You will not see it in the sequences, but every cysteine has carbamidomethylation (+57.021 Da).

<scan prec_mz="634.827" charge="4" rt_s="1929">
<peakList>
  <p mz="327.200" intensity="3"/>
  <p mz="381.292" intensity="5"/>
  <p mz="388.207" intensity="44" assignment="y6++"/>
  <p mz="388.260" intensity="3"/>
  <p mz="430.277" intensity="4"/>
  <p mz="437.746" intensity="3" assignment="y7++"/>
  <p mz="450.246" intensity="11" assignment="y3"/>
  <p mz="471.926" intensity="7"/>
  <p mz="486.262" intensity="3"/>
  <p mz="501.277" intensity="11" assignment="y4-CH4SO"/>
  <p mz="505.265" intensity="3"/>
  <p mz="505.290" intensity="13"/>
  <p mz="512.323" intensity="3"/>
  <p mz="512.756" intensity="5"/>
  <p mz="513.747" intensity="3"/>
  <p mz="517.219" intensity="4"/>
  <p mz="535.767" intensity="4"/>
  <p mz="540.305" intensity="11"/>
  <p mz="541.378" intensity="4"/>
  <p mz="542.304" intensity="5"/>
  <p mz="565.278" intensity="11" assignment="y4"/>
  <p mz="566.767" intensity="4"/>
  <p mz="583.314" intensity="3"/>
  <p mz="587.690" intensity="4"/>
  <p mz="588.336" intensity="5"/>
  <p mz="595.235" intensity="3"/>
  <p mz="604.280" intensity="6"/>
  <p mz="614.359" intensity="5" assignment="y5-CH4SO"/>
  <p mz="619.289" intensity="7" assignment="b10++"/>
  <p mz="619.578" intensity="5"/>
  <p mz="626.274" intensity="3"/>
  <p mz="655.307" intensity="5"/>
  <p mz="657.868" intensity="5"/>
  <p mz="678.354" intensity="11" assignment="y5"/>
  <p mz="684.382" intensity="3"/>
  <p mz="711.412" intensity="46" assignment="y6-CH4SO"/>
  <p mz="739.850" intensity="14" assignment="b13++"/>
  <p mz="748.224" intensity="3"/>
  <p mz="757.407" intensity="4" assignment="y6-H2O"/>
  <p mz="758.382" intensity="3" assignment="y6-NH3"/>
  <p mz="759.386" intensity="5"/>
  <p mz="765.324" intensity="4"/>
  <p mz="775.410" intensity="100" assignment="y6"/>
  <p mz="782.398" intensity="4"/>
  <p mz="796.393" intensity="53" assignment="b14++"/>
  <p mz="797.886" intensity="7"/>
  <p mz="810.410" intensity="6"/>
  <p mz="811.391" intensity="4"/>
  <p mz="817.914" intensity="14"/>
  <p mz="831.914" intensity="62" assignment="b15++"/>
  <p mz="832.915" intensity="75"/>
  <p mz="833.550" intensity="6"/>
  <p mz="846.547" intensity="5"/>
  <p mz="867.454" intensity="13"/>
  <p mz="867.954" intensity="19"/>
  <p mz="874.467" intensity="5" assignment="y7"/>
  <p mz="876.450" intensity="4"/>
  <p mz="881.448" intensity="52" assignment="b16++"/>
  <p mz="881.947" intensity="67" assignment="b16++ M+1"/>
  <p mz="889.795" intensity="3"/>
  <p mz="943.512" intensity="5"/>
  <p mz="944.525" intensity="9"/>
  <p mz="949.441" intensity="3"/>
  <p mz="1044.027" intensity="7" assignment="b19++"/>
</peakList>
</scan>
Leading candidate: AYYDAERRPDAIGLAVPLDM[Oxidation]RK (good)
Chemical formula: C111H178N32O34S | Calculated monoisotopic mass: 2535.2904 Da | Share of listed intensity explained: 62% | Bond coverage: 8 of 21 | Organism: Mycobacterium phage | Residues whose order the peaks leave open: A1-D10, A11-G13, M20-K22

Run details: The biological source of the sample is Mycobacterium phage Bxb1. The protein sample was treated with trypsin for digestion. The data come from timsTOF Pro 2.